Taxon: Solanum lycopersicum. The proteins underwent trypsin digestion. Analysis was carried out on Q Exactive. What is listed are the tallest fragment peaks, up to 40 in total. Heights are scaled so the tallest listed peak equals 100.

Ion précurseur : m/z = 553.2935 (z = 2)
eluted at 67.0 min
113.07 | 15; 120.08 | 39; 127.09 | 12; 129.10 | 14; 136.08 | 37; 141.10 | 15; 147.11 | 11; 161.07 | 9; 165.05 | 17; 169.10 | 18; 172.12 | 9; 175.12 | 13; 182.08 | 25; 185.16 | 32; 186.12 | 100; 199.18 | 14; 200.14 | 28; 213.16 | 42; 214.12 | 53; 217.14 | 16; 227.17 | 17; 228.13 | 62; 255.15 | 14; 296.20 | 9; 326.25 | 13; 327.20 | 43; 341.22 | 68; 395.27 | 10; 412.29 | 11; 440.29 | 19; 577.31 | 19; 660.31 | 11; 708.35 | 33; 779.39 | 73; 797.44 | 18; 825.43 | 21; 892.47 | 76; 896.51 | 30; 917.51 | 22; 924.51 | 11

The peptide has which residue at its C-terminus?
Arginine, written R.

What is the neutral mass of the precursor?
1104.572 Da, obtained as 2 × (m/z − 1.00728).

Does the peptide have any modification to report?
Nope.

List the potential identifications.
1. NVIAMSFAPR, 0.99

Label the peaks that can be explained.
120.08 [imm. F] | 141.10 [AP-CO internal] | 169.10 [AP internal] | 175.12 [y_1] | 185.16 [VI-CO internal] | 186.12 [a_2] | 213.16 [VI internal] | 214.12 [b_2] | 255.15 [y_2-NH3] | 327.20 [b_3] | 577.31 [y_5] | 708.35 [y_6] | 779.39 [y_7] | 892.47 [y_8]

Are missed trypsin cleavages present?
No missed cleavages.

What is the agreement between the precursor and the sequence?
The m/z calculates to 553.2948, so the error is -2.3 ppm.

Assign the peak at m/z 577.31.
m/z 577.31 is labelled y_5, which refers to the last 5 residues (SFAPR), charge 1+.